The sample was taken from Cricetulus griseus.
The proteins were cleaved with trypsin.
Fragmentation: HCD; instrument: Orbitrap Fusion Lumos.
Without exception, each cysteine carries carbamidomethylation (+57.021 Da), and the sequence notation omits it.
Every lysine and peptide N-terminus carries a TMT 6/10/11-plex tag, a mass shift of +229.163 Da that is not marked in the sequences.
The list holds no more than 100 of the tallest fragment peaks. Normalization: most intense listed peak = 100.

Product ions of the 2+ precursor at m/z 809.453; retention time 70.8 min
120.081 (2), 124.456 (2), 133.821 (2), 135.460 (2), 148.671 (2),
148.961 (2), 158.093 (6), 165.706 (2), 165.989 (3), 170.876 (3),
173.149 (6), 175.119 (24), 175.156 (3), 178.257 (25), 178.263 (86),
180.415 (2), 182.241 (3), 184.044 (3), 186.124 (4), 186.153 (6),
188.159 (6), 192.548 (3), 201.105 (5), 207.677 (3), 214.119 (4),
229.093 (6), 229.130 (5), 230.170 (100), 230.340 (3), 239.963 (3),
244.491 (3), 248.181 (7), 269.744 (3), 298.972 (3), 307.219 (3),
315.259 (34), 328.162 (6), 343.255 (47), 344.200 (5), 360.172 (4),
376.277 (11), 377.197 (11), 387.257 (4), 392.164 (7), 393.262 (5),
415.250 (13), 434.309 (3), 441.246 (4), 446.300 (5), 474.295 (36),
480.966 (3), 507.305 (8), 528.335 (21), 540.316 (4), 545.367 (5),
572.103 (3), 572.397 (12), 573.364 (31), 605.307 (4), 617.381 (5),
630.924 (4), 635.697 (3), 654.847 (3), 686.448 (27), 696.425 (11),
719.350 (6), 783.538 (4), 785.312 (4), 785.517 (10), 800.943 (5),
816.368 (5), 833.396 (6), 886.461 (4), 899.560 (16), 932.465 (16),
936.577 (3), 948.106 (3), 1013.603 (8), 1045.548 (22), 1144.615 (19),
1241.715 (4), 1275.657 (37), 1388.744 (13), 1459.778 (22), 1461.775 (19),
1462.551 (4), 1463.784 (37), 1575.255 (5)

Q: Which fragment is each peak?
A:
230.170 whole tag
343.255 b(1)
1275.657 y(11)
474.295 b(2)
315.259 a(1)
573.364 b(3)
686.448 b(4)
175.119 y(1)
1045.548 y(9)
1144.615 y(10)
932.465 y(8)
899.560 b(6)
377.197 y(3)
785.517 b(5)
1013.603 b(7)
833.396 y(7)
719.350 y(6)
229.093 int. NN
158.093 y(1)-NH3
328.162 int. VNN
800.943 parent-NH3 2+
229.130 y(2)-NH3
816.368 y(7)-NH3
446.300 a(2)
545.367 a(3)
344.200 int. MVL
186.124 int. VN-CO
1241.715 b(9)
214.119 int. VN
605.307 y(5)
441.246 int. LVNN

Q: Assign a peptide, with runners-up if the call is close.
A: LMVLVNNVEMAR
Estimated probability: 99%

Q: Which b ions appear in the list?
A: b1, b2, b3, b4, b5, b6, b7 and b9.

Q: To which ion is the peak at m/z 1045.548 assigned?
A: m/z 1045.548 is assigned as y(9), that is, the last 9 residues (LVNNVEMAR), charge 1+.